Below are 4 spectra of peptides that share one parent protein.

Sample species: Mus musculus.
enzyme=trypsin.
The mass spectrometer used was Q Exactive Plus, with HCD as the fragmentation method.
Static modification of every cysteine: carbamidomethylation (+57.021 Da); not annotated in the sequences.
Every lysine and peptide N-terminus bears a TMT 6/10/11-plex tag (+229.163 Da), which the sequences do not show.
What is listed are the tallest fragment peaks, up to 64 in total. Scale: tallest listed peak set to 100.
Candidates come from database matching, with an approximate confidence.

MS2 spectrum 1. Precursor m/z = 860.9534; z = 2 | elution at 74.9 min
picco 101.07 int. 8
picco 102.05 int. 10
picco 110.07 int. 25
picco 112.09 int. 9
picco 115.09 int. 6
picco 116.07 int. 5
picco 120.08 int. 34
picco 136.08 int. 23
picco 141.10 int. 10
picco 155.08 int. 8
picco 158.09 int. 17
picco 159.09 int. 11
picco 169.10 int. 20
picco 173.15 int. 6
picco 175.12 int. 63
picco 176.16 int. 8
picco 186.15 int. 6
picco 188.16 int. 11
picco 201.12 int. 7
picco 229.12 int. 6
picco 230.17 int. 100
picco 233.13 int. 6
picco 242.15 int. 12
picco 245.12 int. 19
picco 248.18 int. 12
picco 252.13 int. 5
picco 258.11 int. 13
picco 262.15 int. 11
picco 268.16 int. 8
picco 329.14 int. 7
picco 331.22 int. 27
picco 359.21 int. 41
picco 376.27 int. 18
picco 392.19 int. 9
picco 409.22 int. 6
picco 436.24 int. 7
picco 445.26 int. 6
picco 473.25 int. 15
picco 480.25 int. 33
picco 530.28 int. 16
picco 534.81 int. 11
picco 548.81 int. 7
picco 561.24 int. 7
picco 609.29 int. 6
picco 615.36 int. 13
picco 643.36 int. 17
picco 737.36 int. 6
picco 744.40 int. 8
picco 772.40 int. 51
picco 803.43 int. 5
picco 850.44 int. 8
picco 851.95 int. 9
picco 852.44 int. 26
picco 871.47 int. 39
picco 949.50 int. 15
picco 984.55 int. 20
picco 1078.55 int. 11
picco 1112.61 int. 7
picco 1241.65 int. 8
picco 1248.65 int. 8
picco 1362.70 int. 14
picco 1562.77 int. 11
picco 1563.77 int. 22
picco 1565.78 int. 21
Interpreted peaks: {"y1 +R": 175.12, "y2 +S": 262.15, "y3 +F": 409.22, "y4 +A": 480.25, "y5 +E": 609.29, "y6 +Q": 737.36, "y7 +L": 850.44, "y8 +V": 949.50, "y9 +E": 1078.55, "y11 +GL": 1248.65, "y12 +N": 1362.70, "b1 +E": 359.21, "b2 +N": 473.25, "b3 +G": 530.28, "b4 +L": 643.36, "b5 +E": 772.40, "b6 +V": 871.47, "b7 +L": 984.55, "b8 +Q": 1112.61, "b9 +E": 1241.65, "y1-NH3": 158.09, "y2-NH3": 245.12, "y3-NH3": 392.19, "a1": 331.22, "a2": 445.26, "a4": 615.36, "a5": 744.40, "parent-H2O 2+": 851.95, "parent-NH3 2+": 852.44, "internal EV-CO": 201.12, "internal EV": 229.12, "internal LQ": 242.15, "internal QE": 258.11, "internal QEA": 329.14, "imm(Q)": 101.07, "imm(E)": 102.05, "imm(R-NH3)": 112.09, "imm(F)": 120.08, "intact tag": 230.17}
Rank 1: ENGLEVLQEAFSR [0.99]

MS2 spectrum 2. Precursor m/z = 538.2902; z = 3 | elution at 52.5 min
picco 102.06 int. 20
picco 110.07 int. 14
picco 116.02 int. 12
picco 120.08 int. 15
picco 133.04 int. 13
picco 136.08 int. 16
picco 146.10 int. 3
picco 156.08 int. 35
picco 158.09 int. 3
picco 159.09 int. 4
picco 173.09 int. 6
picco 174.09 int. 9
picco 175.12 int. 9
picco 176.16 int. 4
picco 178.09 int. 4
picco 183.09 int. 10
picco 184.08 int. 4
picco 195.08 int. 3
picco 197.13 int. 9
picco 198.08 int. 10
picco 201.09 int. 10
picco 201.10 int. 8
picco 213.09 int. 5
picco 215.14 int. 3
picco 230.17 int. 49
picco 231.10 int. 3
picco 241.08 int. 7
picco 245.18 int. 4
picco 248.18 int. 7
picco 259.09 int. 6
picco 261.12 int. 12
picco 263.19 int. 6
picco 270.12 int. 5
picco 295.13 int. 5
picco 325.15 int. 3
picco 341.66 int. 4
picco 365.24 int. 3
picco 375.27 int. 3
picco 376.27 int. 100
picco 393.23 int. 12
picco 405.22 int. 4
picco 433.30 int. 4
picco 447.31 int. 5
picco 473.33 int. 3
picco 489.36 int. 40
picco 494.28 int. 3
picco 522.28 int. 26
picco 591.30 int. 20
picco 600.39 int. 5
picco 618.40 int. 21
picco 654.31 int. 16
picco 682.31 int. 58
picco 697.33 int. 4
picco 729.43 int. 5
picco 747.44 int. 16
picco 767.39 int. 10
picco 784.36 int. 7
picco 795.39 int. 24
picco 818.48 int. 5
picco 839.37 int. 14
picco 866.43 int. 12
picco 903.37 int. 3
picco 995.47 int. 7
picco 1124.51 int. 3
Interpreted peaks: {"y1 +K": 376.27, "y2 +I": 489.36, "y2 2+": 245.18, "y3 +E": 618.40, "y4 +E": 747.44, "y5 +A": 818.48, "b1 +Y": 393.23, "b2 +E": 522.28, "b3 +C": 682.31, "b4 +L": 795.39, "b5 +A": 866.43, "b6 +E": 995.47, "b7 +E": 1124.51, "y3-H2O": 600.39, "y4-H2O": 729.43, "a1": 365.24, "a2": 494.28, "a3": 654.31, "a4": 767.39, "internal AE-CO": 173.09, "internal AE": 201.09, "internal EE-CO": 231.10, "internal EE-H2O": 241.08, "internal EE": 259.09, "imm(E)": 102.06, "imm(C(cam))": 133.04, "imm(Y)": 136.08, "intact tag": 230.17}
Rank 1: YECLAEEIK [0.99]

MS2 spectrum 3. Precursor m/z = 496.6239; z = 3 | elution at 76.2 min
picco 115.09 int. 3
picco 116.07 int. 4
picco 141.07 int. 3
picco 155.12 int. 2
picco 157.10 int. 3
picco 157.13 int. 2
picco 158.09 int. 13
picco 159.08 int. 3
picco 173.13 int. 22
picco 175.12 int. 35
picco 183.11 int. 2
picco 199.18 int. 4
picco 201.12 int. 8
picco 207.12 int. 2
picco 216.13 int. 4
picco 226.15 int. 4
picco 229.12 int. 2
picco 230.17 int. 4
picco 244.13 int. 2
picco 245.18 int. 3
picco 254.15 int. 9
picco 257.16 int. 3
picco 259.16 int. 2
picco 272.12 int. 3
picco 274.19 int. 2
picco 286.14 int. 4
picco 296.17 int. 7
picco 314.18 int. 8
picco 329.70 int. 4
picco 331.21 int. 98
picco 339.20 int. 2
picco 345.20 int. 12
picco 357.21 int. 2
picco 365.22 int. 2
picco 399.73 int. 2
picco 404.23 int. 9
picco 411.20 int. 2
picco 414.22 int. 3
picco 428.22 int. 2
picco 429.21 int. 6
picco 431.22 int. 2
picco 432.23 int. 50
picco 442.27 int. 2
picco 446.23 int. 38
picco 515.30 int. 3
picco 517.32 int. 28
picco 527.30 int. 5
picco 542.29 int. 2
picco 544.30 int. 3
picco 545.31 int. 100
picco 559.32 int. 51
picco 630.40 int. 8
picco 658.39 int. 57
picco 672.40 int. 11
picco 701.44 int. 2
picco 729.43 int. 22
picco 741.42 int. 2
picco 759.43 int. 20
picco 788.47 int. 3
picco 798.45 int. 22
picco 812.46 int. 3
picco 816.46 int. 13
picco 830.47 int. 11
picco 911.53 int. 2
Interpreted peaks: {"y1 +R": 175.12, "y2 +V": 274.19, "y3 +G": 331.21, "y4 +D": 446.23, "y5 +L": 559.32, "y6 +L": 672.40, "y7 +S": 759.43, "y8 +A": 830.47, "b1 +D": 345.20, "b2 +S": 432.23, "b3 +L": 545.31, "b4 +L": 658.39, "b5 +A": 729.43, "b6 +S": 816.46, "y1-NH3": 158.09, "y2-NH3": 257.16, "y3-NH3": 314.18, "y4-H2O": 428.22, "y4-NH3": 429.21, "y5-NH3": 542.29, "y7-H2O": 741.42, "y8-H2O": 812.46, "b2-H2O": 414.22, "b3-H2O": 527.30, "b6-H2O": 798.45, "b7-H2O": 911.53, "a2": 404.23, "a3": 517.32, "a4": 630.40, "a5": 701.44, "a6": 788.47, "internal AS-H2O": 141.07, "internal GV": 157.10, "internal AS": 159.08, "internal SL-CO": 173.13, "internal SL-H2O": 183.11, "internal SL": 201.12, "internal LD": 229.12, "internal DGV": 272.12, "internal LDG": 286.14, "intact tag": 230.17}
Rank 1: DSLLASLLDGVR [0.99]

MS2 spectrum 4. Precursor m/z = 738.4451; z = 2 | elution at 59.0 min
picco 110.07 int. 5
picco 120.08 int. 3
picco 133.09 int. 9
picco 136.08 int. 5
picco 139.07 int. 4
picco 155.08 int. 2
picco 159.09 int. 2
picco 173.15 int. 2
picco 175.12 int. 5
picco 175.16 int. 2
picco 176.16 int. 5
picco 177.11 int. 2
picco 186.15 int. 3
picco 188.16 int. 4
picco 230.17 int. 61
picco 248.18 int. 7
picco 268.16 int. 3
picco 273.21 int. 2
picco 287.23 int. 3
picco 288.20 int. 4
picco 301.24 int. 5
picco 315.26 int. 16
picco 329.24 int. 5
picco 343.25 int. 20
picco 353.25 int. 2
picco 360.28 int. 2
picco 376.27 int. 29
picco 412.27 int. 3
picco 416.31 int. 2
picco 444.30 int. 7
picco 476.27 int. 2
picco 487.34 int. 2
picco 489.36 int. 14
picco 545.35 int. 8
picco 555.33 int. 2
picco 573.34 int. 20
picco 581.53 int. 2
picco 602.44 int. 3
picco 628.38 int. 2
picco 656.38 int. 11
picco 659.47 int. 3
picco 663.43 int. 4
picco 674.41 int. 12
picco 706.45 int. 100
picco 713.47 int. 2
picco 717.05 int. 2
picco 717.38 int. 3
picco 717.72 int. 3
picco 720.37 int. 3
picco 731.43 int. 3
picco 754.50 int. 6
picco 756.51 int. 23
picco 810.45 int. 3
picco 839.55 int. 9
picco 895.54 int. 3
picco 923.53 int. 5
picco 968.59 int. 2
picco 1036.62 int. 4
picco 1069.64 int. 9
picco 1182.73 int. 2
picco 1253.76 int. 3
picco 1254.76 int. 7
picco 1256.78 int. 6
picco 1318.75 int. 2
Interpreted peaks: {"y1 +K": 376.27, "y2 +I": 489.36, "y3 +I": 602.44, "y4 +G": 659.47, "y5 +P": 756.51, "b1 +I": 343.25, "b2 +T": 444.30, "b3 +E": 573.34, "b4 +M[+15.9949]": 720.37, "y6-CH4SO": 839.55, "y7-CH4SO": 968.59, "y8-CH4SO": 1069.64, "b3-H2O": 555.33, "b4-CH4SO": 656.38, "b6-CH4SO": 810.45, "b7-CH4SO": 923.53, "b8-CH4SO": 1036.62, "a1": 315.26, "a2": 416.31, "a3": 545.35, "parent-CH4SO 2+": 706.45, "internal PGI": 268.16, "intact tag": 230.17}
Rank 1: ITEM[+15.9949]PGIIK [0.99]

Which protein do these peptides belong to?
DnaJ heat shock protein family (Hsp40) member C13 (Dnajc13, D4AFX7).